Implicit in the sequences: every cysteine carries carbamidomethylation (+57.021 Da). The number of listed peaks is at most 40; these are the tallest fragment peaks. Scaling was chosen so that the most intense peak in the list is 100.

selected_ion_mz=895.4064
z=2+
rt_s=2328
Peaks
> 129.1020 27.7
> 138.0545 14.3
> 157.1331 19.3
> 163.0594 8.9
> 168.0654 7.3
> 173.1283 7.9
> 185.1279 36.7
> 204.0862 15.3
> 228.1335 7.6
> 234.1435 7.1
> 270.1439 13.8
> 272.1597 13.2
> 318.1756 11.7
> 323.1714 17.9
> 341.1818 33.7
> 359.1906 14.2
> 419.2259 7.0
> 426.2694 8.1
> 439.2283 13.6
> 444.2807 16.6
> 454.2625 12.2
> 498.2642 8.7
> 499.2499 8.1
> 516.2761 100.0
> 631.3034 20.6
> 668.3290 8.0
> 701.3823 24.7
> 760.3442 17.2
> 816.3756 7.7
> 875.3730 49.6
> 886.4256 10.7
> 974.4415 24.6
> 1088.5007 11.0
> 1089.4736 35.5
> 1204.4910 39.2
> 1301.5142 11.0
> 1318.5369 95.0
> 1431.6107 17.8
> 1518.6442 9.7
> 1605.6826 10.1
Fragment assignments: {"318.1756": "y3 +GNK", "419.2259": "y4 +T", "516.2761": "y5 +P", "631.3034": "y6 +D", "760.3442": "y7 +E", "875.3730": "y8 +D", "974.4415": "y9 +V", "1089.4736": "y10 +D", "1204.4910": "y11 +D", "1318.5369": "y12 +N", "1431.6107": "y13 +I", "1518.6442": "y14 +S", "1605.6826": "y15 +S", "185.1279": "b2 +LA", "272.1597": "b3 +S", "359.1906": "b4 +S", "816.3756": "b8", "129.1020": "y1-H2O", "498.2642": "y5-H2O", "499.2499": "y5-NH3", "1301.5142": "y12-NH3", "341.1818": "b4-H2O", "454.2625": "b5-H2O", "157.1331": "a2", "228.1335": "IN internal"}
Possible identities:
- LASSINDDVDEDPTGNK (99%)
Modified residues: none | Formula: C72H116N20O33 | Calculated mass: 1788.8014 Da | Precursor error: -1.7 ppm | Share of listed intensity explained: 78% | Cleavages seen: 13 of 16 | Protein's organism: Nasonia vitripennis | Order not shown by the fragments: L1-A2, G15-K17

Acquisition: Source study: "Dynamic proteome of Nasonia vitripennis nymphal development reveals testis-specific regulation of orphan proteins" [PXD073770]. The biological material was derived from Nasonia vitripennis. The proteins had been digested by trypsin. Acquisition was done on Q Exactive HF.